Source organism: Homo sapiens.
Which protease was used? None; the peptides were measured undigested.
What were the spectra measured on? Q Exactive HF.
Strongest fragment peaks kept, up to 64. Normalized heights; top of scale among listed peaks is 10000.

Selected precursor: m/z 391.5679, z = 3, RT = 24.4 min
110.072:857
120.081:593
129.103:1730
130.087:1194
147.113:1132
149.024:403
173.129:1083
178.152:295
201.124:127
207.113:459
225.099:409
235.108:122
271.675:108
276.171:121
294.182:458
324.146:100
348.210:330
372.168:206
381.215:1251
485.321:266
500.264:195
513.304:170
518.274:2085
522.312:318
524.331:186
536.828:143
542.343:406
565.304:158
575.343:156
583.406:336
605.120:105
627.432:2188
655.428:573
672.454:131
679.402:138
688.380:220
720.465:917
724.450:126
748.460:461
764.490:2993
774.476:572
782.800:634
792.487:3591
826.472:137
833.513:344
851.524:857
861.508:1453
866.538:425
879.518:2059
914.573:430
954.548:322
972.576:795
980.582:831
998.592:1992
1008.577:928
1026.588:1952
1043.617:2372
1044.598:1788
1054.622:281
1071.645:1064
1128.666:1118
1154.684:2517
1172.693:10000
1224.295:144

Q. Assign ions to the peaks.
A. y1 +K = 147.113 | y2 +F = 294.182 | y3 +S = 381.215 | y4 +H = 518.274 | y6 +GL = 688.380 | y8 +RK = 972.576 | y9 +V = 1071.645 | b2 +TV = 201.124 | b4 +RK = 485.321 | b5 +G = 542.343 | b5(2+) = 271.675 | b6 +L = 655.428 | b7 +H = 792.487 | b8 +S = 879.518 | b9 +F = 1026.588 | y1-18 = 129.103 | y1-17 = 130.087 | y2-18 = 276.171 | y4-18 = 500.264 | y9-17 = 1054.622 | b5-18 = 524.331 | b7-18 = 774.476 | b8-18 = 861.508 | b9-18 = 1008.577 | a2 = 173.129 | a6 = 627.432 | a7 = 764.490 | a8 = 851.524 | a9 = 998.592 | parent = 1172.693 | internal HSF = 372.168 | imm(H) = 110.072 | imm(F) = 120.081

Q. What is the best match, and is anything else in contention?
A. TVRKGLHSFK, probability 0.99

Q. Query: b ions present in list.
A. b2, b4, b5, b6, b7, b8 and b9.

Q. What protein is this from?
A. Down syndrome critical region protein 8 (DSCR8, Q96T75), residues 10 to 19.